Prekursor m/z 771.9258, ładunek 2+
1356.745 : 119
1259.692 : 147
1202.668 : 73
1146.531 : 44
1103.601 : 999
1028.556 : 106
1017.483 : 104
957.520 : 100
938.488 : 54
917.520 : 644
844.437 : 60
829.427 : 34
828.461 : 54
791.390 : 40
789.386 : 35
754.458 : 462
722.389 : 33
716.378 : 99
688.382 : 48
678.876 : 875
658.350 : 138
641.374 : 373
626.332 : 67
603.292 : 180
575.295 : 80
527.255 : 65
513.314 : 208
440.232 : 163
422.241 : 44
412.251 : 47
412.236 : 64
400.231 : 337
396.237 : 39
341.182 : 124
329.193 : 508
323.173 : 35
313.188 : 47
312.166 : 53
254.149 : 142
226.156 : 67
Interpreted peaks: int PGV (254.149) | y3-NH3 (312.166) | a4 (313.188) | b4-H2O (323.173) | y3 (329.193) | b4 (341.182) | y4 (400.231) | b5-H2O (422.241) | int PGVW (440.232) | y5 (513.314) | int PGVWY (603.292) | b6 (626.332) | y6 (641.374) | y12^2 (678.876) | int PGVWYL (716.378) | y13^2 (722.389) | y7 (754.458) | b7 (789.386) | y8 (917.520) | y9 (1103.601) | y10 (1202.668) | y11 (1259.692) | y12 (1356.745)
Call: VSPGVWYLQLAPGR (99%)
Formula: C73H111N19O18
Calculated mass: 1541.8354 Da
Mass error: +1.0 ppm
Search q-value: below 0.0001
Order taken from the database: P12-R14

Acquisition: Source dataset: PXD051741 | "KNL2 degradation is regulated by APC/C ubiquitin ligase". Sample: Arabidopsis thaliana. Experimental condition: extract: IgG bead affinity purification, in-gel tryptic digest. Protease used: trypsin. What were the spectra measured on? maXis.